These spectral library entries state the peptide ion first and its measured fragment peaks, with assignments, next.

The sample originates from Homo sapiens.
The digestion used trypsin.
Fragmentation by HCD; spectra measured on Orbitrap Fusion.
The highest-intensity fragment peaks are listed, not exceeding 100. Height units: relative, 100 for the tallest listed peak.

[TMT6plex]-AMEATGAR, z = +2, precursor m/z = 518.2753
110.071	9	?
112.087	8	immonium R-NH3
115.086	4	?
116.070	3	?
149.045	8	?
158.092	19	y1-NH3
167.055	23	?
173.453	15	?
173.463	16	?
175.119	48	y1
175.156	3	?
176.159	3	?
186.153	3	?
188.160	4	?
212.103	3	?
223.064	6	?
225.043	3	?
229.129	6	y2-NH3
230.170	49	tag ion
239.095	6	?
248.181	26	?
273.213	10	a1
274.092	3	?
281.051	8	?
286.151	13	y3-NH3
289.162	4	?
299.062	71	?
301.207	16	b1
344.977	17	?
358.186	12	?
358.229	3	?
359.028	11	?
367.229	4	?
376.275	5	?
382.717	3	?
386.697	6	?
387.198	9	y4-NH3
395.570	3	?
395.707	3	?
404.224	4	y4
404.253	3	a2
415.037	16	?
432.248	8	b2
439.790	6	?
456.801	3	?
464.772	8	?
465.307	3	?
465.805	100	?
468.281	3	?
475.263	16	y5
486.279	9	?
487.274	4	?
487.309	3	?
491.789	3	?
495.272	2	?
496.264	15	?
496.304	3	?
497.623	4	?
509.269	10	prec-H2O++
533.296	7	a3
541.330	5	?
543.353	4	?
545.357	3	?
560.278	3	?
561.290	25	b3
573.341	5	?
604.307	7	y6
614.333	3	?
617.400	3	?
632.328	22	b4
654.368	5	?
654.858	3	?
698.881	4	?
699.387	4	?
700.884	4	?
705.378	3	a5
715.366	4	b5-H2O
733.377	22	b5
735.347	21	y7
744.432	4	?
745.440	4	?
746.370	5	?
772.390	5	b6-H2O
772.480	5	?
773.474	7	?
774.479	8	?
776.483	3	?
790.398	40	b6
804.429	3	?
806.382	23	?
833.448	8	?
837.409	2	?
860.395	6	?
861.438	22	b7
863.407	7	?
875.471	6	?
876.461	14	?
877.417	54	?
878.418	82	?
881.428	56	?
Assignment confidence: 99%

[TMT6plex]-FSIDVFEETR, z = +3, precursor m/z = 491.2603
102.055	2	immonium E
104.053	3	?
110.071	3	?
112.087	1	immonium R-NH3
115.086	1	?
120.081	42	immonium F
136.075	2	?
149.494	1	?
149.506	2	?
149.518	1	?
149.524	2	?
149.530	4	?
149.537	6	?
149.543	7	?
149.551	14	?
149.557	5	?
149.564	4	?
149.570	3	?
149.576	1	?
149.582	2	?
149.588	1	?
149.594	1	?
158.092	3	y1-NH3
159.091	1	?
166.086	3	?
169.097	1	?
173.459	10	?
175.119	10	y1
187.108	5	?
187.144	1	?
213.087	1	int ET-H2O
219.149	3	?
229.117	1	int ID
230.170	8	tag ion
231.096	1	int ET
232.146	3	?
241.082	2	?
248.180	3	?
249.123	6	int FE-CO
259.140	4	y2-NH3
266.179	1	?
272.176	1	?
276.166	21	y2
277.118	4	int FE
315.176	2	?
341.163	1	y5++
350.697	1	?
362.746	2	?
370.172	2	?
375.272	1	?
376.275	15	?
377.239	7	b1
387.199	2	y3-H2O
404.759	1	?
405.209	16	y3
406.158	1	int FEE
419.768	2	?
436.276	2	a2
442.328	1	?
446.260	3	b2-H2O
463.308	1	?
464.270	24	b2
464.307	1	?
472.271	4	?
473.330	2	?
473.484	1	?
489.360	8	?
499.215	1	?
516.242	5	y4-H2O
534.252	38	y4
543.342	1	?
549.361	5	a3
558.309	5	?
559.344	1	b3-H2O
571.337	5	?
577.354	13	b3
590.408	8	?
594.379	1	?
620.395	2	?
629.346	10	?
643.434	3	?
658.411	1	?
661.446	8	?
681.320	44	y5
684.424	4	?
691.380	4	?
692.382	100	b4
700.384	19	?
756.520	2	?
763.456	3	a5
773.439	1	b5-H2O
774.534	1	?
780.389	7	y6
791.450	19	b5
813.472	2	?
822.507	1	?
884.502	1	?
895.415	5	y7
938.522	2	b6
958.459	2	?
Assignment confidence: 99%

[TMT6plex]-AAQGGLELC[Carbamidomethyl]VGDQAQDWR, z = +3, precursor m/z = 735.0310
101.070	3	immonium Q
102.055	10	immonium E
108.380	2	?
110.071	5	?
133.043	15	immonium C(cam)
136.075	3	?
173.455	11	?
173.464	5	?
175.119	11	y1
215.139	2	int LE-CO
225.123	3	int LE-H2O
230.170	12	tag ion
232.111	10	int C[Carbamidomethyl]V-CO
243.134	5	int LE
244.093	3	int DQ
248.181	6	?
260.106	3	int C[Carbamidomethyl]V
274.121	5	int LC[Carbamidomethyl]
279.166	9	?
294.145	5	?
301.114	4	int GDQ
301.206	3	b1
307.676	9	?
312.155	2	?
344.171	2	y2-NH3
361.198	53	y2
364.218	9	?
372.151	2	int GDQA
372.244	4	b2
376.276	10	?
419.734	2	?
428.740	9	?
432.155	2	int C[Carbamidomethyl]VGD
455.282	5	?
459.201	2	y3-NH3
473.329	5	?
475.343	2	?
476.224	12	y3
485.282	3	?
500.303	10	b3
519.792	2	?
557.326	7	b4
578.380	2	?
587.257	2	y4-NH3
597.319	2	b5-NH3
602.371	2	?
604.284	12	y4
613.345	3	?
614.346	71	b5
653.352	2	?
675.321	15	y5
680.684	2	?
691.436	2	?
699.434	11	a6
713.339	2	?
725.927	2	?
726.424	3	?
727.431	49	b6
729.423	2	?
729.735	2	?
740.396	2	?
779.413	2	?
785.368	3	y6-H2O
786.352	10	y6-NH3
800.903	2	?
803.380	22	y6
815.447	2	?
828.476	8	a7
855.468	6	?
856.473	100	b7
879.480	2	?
918.407	14	y7
937.048	3	?
939.998	2	?
941.565	3	a8
951.550	2	b8-H2O
957.416	4	y8-H2O
958.405	7	y8-NH3
968.558	2	?
969.557	39	b8
975.428	91	y8
986.583	2	?
999.525	3	?
1011.513	2	?
1012.567	2	?
1023.536	2	?
1024.038	3	?
1038.577	21	?
1057.473	2	y9-NH3
1074.497	38	y9
1101.596	4	a9
1129.588	16	b9
1217.504	3	y10-NH3
1228.658	3	b10
1234.524	26	y10
1311.720	2	?
1347.612	8	y11
1400.707	2	b12
1476.651	3	y12
1926.219	2	?
Assignment confidence: 99%

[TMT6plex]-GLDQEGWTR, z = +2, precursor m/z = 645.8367
102.055	3	immonium E
110.071	4	?
112.087	6	immonium R-NH3
144.077	4	?
158.092	11	y1-NH3
159.092	34	immonium W
173.149	4	?
173.458	35	?
175.119	48	y1
176.160	4	?
187.086	3	?
188.160	4	?
212.103	4	?
216.113	4	int GW-CO
230.170	49	tag ion
244.108	5	int GW
248.181	12	?
259.140	29	y2-NH3
272.172	14	?
273.213	3	?
276.166	6	y2
287.192	13	b1
330.200	4	?
341.198	5	?
345.197	10	?
372.280	9	a2
376.276	22	?
400.275	13	b2
417.302	3	?
418.287	3	?
445.220	8	y3-NH3
458.281	4	?
489.360	4	?
502.241	3	y4-NH3
508.256	4	?
513.334	8	?
514.299	3	?
515.303	100	b3
519.268	52	y4
527.667	3	?
527.998	14	?
528.333	22	?
528.668	11	?
576.390	6	?
587.325	7	?
596.863	4	?
597.364	55	?
600.391	8	?
606.368	6	?
615.364	4	a4
623.823	9	?
630.722	7	?
631.057	4	?
632.310	4	?
632.390	4	?
636.831	19	prec-H2O++
636.883	4	?
637.381	4	?
639.380	3	?
643.362	24	b4
648.310	6	y5
659.392	8	?
659.464	3	?
704.448	5	?
712.933	5	?
715.383	5	?
744.410	18	a5
758.359	7	y6-H2O
759.343	7	y6-NH3
772.405	43	b5
776.369	98	y6
801.434	3	a6
802.415	9	?
828.425	3	?
829.426	65	b6
833.494	6	?
870.486	3	?
891.397	14	y7
915.508	6	?
922.559	9	?
946.578	5	?
969.486	4	?
987.509	35	a7
1004.482	8	y8
1015.504	27	b7
1061.498	25	?
1061.606	7	?
1072.522	5	?
1088.554	4	?
1089.538	3	?
1098.535	5	b8-H2O
1115.504	8	?
1116.522	17	?
1118.520	9	?
1132.526	28	?
1132.646	11	?
1133.535	64	?
1133.644	26	?
1134.534	73	?
1135.543	84	?
Assignment confidence: 99%

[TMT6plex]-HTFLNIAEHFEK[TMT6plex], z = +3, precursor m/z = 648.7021
110.071	60	immonium H
120.081	13	immonium F
133.043	5	?
136.076	10	?
157.097	5	?
173.457	44	?
176.160	5	?
200.139	6	int LN-CO
212.103	12	?
228.134	10	int LN
230.170	67	tag ion
239.114	5	int EH-CO
248.181	39	?
257.140	7	int HF-CO
267.108	7	int EH
279.151	6	?
285.135	8	int HF
294.179	5	?
308.176	9	b3++
313.243	5	?
342.218	10	?
350.732	18	?
364.718	12	b4++
367.229	12	b1
376.275	99	y1
390.726	10	?
395.226	48	y4++
407.744	6	?
421.740	54	b5++
433.297	6	?
459.748	6	y5++
463.308	7	?
464.285	5	?
468.277	11	b2
475.345	9	?
478.282	15	b6++
487.308	7	y2-H2O
489.360	35	?
490.322	6	?
495.267	9	y6++
505.318	61	y2
513.800	9	b7++
520.820	9	?
540.268	6	?
570.352	13	?
586.376	8	?
586.836	5	?
603.403	23	?
615.343	17	b3
622.412	6	?
626.896	26	?
627.398	37	?
633.357	5	?
639.884	12	?
643.362	11	?
646.853	15	b9++
652.387	100	y3
660.597	5	?
700.456	64	?
703.455	5	?
707.435	9	?
728.434	19	b4
789.445	48	y4
789.932	5	?
814.498	12	?
825.469	9	?
838.360	18	?
839.365	21	?
842.473	61	b5
879.794	5	?
880.459	5	?
893.973	9	?
894.487	11	?
902.359	39	?
903.363	40	?
918.490	22	y5
927.565	6	a6
951.445	15	?
955.555	17	b6
989.529	25	y6
1015.444	20	?
1016.445	31	?
1026.595	22	b7
1064.527	9	?
1065.535	10	?
1098.668	5	?
1127.645	6	a8
1129.527	6	?
1130.529	6	?
1137.653	7	?
1138.663	16	?
1139.670	17	?
1141.672	15	?
1143.660	6	?
1155.635	44	b8
1179.570	12	?
1216.646	5	y8
1242.567	5	?
1243.563	6	?
1929.840	7	?
Assignment confidence: 90%